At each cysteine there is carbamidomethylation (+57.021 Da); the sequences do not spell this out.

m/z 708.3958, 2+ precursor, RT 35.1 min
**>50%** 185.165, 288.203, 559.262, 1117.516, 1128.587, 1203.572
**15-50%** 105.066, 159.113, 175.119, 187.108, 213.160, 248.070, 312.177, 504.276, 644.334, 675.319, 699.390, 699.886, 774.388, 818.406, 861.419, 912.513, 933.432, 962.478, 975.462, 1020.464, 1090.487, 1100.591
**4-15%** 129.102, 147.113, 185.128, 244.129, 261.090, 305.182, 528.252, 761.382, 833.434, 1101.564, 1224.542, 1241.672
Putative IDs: {"LAIRESIESEIR": "very strong"}
Calculated monoisotopic mass: 1414.7780 Da | Precursor mass error: -0.7 ppm | Matched intensity: 30% | Bonds covered: 6 of 11 | Stretches of unproven order: L1-A2, I3-R4, S6-E8, S9-E10
Peaks accounted for:
175.119 y1
185.128 b2
288.203 y2
504.276 y4
699.390 precursor-H2O²⁺
699.886 precursor-NH3²⁺
833.434 y7
912.513 b8
962.478 y8
1100.591 a10
1128.587 b10
1241.672 b11
Probably co-isolated: IVLDNSVFSEHR/2 at m/z 708.37, with b2 213.160, y2 312.177, y4 528.252, y5 675.319, y6 774.388, y7 861.419, y8 975.462, y9 1090.487, y10 1203.572

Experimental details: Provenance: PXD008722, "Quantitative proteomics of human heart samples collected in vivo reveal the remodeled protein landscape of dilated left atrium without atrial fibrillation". Material from Homo sapiens was analysed. Experimental condition: material: right atrium biopsy; clinical group: mitral valve regurgitation; fraction: 7. The peptides come from proteins digested with trypsin. Instrument = Q Exactive; fragmentation = HCD.